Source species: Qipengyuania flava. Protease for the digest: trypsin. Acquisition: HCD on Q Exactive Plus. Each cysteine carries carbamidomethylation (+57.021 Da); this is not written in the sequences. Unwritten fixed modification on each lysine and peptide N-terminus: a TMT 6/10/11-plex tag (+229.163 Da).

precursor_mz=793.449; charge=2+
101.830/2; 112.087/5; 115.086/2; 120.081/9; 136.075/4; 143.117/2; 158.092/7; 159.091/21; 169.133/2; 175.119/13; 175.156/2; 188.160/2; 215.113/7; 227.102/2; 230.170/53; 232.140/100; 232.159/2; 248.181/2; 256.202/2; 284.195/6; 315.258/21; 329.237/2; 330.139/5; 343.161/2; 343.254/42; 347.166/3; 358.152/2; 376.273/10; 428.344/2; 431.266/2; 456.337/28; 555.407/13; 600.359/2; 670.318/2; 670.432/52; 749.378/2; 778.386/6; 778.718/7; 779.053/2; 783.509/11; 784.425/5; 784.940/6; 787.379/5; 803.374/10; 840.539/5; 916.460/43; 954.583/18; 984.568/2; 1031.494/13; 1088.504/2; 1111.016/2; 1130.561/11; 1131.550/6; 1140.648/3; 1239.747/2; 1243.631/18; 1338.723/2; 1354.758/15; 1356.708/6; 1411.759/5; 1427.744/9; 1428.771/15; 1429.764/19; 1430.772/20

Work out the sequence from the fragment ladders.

A precursor at m/z 793.449 with charge 2+ means a neutral mass of 1584.883 Da.

y series | from C-terminus | start H2O + H+ (19.018):
y1 175.119: +156.101 = R
y2 232.140: +57.021 = G
y3 347.166: +115.026 = D
y ion 803.374: +456.208 = an unresolved gap
y ion 916.460: +113.086 = L/I
y ion 1031.494: +115.034 = D
y ion 1130.561: +99.067 = V
y ion 1243.631: +113.070 = L/I
What remains between the final y ion and the whole peptide (MH+)? 342.26 = L/I with the terminal +229.16

b ladder as read from the N-terminus, with a proton (1.007) as the base:
b1 343.254: +342.247 = L/I with the terminal +229.16
b2 456.337: +113.083 = L/I
b3 555.407: +99.070 = V
b4 670.432: +115.025 = D
b5 783.509: +113.077 = L/I
b6 840.539: +57.030 = G
b7 954.583: +114.044 = N
b8 1140.648: +186.065 = W
b10 1354.758: +214.110 = a gap consistent with D + V
Subtracting water and the last b ion from MH+: 213.12 = a gap consistent with G + R, or N + V

b 1140.648 plus y 347.166 differs from the neutral mass plus two protons by 99.08 = V

The peptide LLVDIGNWVDGR is the match, with a theoretical mass of 1584.883 Da. These steps cannot tell L from I.

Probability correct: 99%
Peak assignments: 175.119 (y(1) +R); 232.140 (y(2) +G); 347.166 (y(3) +D); 803.374 (y(7)); 916.460 (y(8) +I); 1031.494 (y(9) +D); 1130.561 (y(10) +V); 1243.631 (y(11) +L); 343.254 (b(1) +L); 456.337 (b(2) +L); 555.407 (b(3) +V); 670.432 (b(4) +D); 783.509 (b(5) +I); 840.539 (b(6) +G); 954.583 (b(7) +N); 1140.648 (b(8) +W); 1239.747 (b(9) +V); 1354.758 (b(10) +D); 1411.759 (b(11) +G); 158.092 (y(1)-NH3); 215.113 (y(2)-NH3); 330.139 (y(3)-NH3); 315.258 (a(1)); 428.344 (a(2)); 784.940 (prec-NH3++); 358.152 (internal GNW); 112.087 (Imm-R-NH3); 159.091 (Imm-W); 230.170 (cleaved tag)